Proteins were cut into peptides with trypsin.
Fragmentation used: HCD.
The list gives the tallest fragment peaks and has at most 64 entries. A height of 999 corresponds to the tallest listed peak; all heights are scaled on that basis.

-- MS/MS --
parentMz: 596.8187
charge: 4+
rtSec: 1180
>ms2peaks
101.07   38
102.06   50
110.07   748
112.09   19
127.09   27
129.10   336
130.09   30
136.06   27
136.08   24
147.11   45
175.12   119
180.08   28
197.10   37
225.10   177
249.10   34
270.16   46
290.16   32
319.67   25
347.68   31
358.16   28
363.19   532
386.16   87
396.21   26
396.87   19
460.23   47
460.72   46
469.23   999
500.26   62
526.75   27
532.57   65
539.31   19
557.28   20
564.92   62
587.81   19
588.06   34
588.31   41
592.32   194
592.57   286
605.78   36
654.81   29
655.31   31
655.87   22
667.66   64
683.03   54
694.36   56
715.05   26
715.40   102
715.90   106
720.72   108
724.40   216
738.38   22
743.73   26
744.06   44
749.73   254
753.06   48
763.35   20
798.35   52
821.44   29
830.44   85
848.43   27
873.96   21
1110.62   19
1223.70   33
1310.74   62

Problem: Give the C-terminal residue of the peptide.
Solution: Arginine (R).

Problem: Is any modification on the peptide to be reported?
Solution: None.

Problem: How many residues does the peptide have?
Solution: 21 residues long.

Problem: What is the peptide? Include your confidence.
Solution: HSLSGRPLKVKEDPDGEHARR
Confidence: firm, 99%

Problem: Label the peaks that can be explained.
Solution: 102.06 immonium E; 110.07 immonium H; 112.09 immonium R-NH3; 175.12 y1+; 197.10 a2+; 225.10 b2+; 270.16 y4++; 319.67 b6++; 363.19 y6++; 460.23 y8-H2O++; 460.72 y8-NH3++; 469.23 y8++; 526.75 y9++; 539.31 y4+; 592.32 precursor-H2O++++; 592.57 precursor-NH3++++; 655.31 y11++; 683.03 y18+++; 715.40 b13-H2O++; 715.90 b13-H2O++ isotope; 720.72 y19+++; 724.40 b13++; 749.73 y20+++; 821.44 b15-H2O++; 830.44 b15++; 873.96 y15++

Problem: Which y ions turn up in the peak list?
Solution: y1, y4, y6, y8, y9, y11, y15, y18, y19 and y20.

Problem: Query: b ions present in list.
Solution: b2, b6, b13 and b15.

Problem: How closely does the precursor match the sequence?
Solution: The m/z should be 596.8190 in theory, so the error is -0.5 ppm.